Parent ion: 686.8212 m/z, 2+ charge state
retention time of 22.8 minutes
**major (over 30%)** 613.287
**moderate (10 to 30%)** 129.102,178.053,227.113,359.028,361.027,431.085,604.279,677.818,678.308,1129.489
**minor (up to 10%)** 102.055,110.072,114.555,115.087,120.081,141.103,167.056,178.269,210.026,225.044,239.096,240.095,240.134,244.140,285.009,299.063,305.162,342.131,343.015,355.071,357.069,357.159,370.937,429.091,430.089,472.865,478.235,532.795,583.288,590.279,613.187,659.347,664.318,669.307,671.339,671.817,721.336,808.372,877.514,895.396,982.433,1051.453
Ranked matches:
* SRFSSSGGGGGGGRF [99%]
Modified residues: none | Monoisotopic mass: 1371.6280 Da | Precursor error: -0.1 ppm | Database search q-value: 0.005 | Protein match: Keratin, type I cytoskeletal 9 (KRT9, P35527) | Residues: 33-47 | Precursor neutral mass: 1371.628 Da | Order taken from the database: S1-R2
Matched peaks:
120.081 → imm F
227.113 → b2-NH3
244.140 → b2
305.162 → y2-NH3
478.235 → b4
590.279 → y7-NH3
604.279 → b14^2+
664.318 → y8
677.818 → precursor-H2O^2+
678.308 → precursor-NH3^2+
721.336 → y9
808.372 → y10
895.396 → y11
982.433 → y12
1051.453 → b13
1129.489 → y13

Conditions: Sampled organism(s): Homo sapiens. Sample details: material: prefrontal cortex, sarkosyl-insoluble filament extract; clinical group: FTLD-TDP type C; extract: sarkosyl-insoluble, chymotrypsin digest; fraction: 3. Digestion protease: chymotrypsin. MS2 spectra: HCD, acquired on Q Exactive Plus.